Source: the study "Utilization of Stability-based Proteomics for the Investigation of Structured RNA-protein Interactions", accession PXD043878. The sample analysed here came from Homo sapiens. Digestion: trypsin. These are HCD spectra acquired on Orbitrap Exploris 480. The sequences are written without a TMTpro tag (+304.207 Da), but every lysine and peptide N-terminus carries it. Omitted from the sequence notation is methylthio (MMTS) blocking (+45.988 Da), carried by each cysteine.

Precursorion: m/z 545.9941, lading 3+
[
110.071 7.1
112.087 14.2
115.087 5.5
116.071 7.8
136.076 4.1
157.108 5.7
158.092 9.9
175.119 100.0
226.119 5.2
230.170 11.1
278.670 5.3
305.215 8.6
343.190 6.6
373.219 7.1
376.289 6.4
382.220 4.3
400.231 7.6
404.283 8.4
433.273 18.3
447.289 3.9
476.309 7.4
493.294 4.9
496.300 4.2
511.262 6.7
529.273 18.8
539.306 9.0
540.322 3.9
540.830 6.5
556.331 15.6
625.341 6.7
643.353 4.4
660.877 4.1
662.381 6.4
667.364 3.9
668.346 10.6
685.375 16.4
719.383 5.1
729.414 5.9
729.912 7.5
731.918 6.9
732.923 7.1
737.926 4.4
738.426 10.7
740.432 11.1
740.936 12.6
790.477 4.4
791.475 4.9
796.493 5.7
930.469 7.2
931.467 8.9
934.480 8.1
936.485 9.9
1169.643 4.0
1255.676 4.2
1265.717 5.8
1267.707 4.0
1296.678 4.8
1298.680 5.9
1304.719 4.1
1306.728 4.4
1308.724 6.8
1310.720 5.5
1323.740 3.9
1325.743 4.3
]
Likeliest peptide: VKDEPQRR
Certainty: 98%
Precursor mass error: -6.6 ppm
Explained intensity: 45%
Backbone bonds with an ion: 4 of 7
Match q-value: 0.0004
Order taken from the database: K2-D3, P5-R7
Annotated peaks:
ion	m/z
y1	175.119
y4	556.331
y4++	278.670
y5	685.375
y5++	343.190
b1	404.283
b3++	476.309
b4++	540.830
y1-H2O	157.108
y1-NH3	158.092
y4-NH3	539.306
y5-H2O	667.364
y5-NH3	668.346
a1	376.289
prec-NH3+++	540.322
internal PQR	382.220
internal EPQR	511.262
imm(R-NH3)	112.087
whole tag	305.215